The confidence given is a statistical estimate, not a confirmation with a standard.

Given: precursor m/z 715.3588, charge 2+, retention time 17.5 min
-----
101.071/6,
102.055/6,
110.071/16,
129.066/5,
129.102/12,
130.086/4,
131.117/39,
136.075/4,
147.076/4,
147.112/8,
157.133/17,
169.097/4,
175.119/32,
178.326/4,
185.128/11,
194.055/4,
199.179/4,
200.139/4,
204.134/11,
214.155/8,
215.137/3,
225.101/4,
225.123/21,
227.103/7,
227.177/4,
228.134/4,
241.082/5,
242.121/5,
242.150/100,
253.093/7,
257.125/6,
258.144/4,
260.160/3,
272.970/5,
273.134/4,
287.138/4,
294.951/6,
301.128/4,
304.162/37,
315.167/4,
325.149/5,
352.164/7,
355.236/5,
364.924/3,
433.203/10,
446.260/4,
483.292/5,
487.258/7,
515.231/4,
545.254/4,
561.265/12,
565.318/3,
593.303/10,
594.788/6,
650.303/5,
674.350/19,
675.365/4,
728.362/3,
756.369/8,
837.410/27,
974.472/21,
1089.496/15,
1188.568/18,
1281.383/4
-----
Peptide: LQVDHYIQEER (confidence 99%)
Modified residues: none
Calculated monoisotopic mass: 1428.6997 Da
Mass error: +2.3 ppm
Intensity explained: 65%
Cleavages seen: 9 of 10
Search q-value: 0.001
Precursor neutral mass: 1428.703 Da
Order not shown by the fragments: L1-Q2
Annotated peaks:
242.15	b2
304.16	y2
175.12	y1
837.41	y6
974.47	y7
225.12	b2-17
674.35	y5
1188.57	y9
110.07	Imm-H
1089.50	y8
561.27	y4
433.20	y3
593.30	b5
214.16	a2
756.37	b6
253.09	internal DH
352.16	internal VDH
101.07	Imm-Q
102.06	Imm-E
594.79	y9^2
650.30	y10-17^2
228.13	internal QV
545.25	y8^2
136.08	Imm-Y
301.13	internal HY
225.10	internal DH-28
200.14	internal QV-28
287.14	y2-17
273.13	internal HY-28

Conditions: The sample derives from Xenopus laevis. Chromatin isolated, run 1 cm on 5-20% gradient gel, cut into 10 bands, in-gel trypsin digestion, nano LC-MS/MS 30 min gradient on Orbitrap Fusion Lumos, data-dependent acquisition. Recorded for this sample: material: egg extract replicating chromatin; fraction: band 06. Digest: trypsin. Mass spectrometer used: Orbitrap Fusion Lumos.